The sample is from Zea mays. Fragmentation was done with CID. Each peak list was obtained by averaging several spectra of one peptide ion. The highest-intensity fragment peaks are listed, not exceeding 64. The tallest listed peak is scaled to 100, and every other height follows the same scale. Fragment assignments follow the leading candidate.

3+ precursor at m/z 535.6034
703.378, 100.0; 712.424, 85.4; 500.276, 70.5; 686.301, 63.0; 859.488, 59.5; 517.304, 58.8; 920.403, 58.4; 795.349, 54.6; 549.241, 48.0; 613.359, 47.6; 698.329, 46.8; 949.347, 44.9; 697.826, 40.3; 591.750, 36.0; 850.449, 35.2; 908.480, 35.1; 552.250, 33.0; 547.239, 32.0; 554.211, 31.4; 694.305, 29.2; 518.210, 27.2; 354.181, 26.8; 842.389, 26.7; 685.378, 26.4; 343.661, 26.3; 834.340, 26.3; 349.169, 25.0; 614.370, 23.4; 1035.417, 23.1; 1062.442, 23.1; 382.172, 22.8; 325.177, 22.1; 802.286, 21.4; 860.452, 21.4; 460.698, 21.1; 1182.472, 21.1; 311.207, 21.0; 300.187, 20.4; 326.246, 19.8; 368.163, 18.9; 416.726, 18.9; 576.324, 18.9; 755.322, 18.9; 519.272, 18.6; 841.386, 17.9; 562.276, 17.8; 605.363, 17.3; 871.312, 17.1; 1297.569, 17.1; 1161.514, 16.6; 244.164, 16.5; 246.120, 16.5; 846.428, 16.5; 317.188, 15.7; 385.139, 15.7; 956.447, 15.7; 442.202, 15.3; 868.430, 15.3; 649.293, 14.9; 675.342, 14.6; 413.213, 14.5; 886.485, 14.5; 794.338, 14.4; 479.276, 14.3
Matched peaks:
| m/z | ion |
|---|---|
| 349.169 | y3 |
| 549.241 | y5 |
| 686.301 | y6 |
| 343.661 | y6(2+) |
| 920.403 | y8 |
| 460.698 | y8(2+) |
| 1035.417 | y9 |
| 518.210 | y9(2+) |
| 1182.472 | y10 |
| 591.750 | y10(2+) |
| 697.826 | y12(2+) |
| 685.378 | b6 |
| 698.329 | y12(2+) 13C |
Leading candidate: PLVIFDSFHAEDSK 0.99
Formula: C74H109N17O23; Intensity explained: 25%; Order taken from the database: P1-L2, V3-I4, S7-F8, A10-E11, D12-K14